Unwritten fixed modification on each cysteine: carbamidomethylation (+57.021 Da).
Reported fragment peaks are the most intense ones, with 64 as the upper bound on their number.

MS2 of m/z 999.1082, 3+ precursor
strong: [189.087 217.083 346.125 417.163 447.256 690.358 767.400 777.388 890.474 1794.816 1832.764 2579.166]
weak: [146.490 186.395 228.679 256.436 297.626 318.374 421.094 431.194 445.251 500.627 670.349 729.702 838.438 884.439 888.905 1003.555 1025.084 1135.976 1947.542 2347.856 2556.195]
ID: SEEAPAGDGDEGGSPNSGPFADLAPGAVHMR (possible)
What each peak is:
y7 767.400
y27 2579.166
b2 217.083
b3 346.125
b4 417.163
a2 189.087
y8 838.438
y6 670.349
internal PFAD 431.194

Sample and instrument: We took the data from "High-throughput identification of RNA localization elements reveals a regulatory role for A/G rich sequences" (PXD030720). The sample was sourced from Mus musculus. Recorded for this sample: material: RNA pull-down eluate from differentiated neuronal cell lysate; extract: desthiobiotinylated RNA affinity purification. For digestion, trypsin was used. Measurements were performed with Q Exactive HF as the instrument. The software merged each recognised isotope cluster into one peak at charge 1.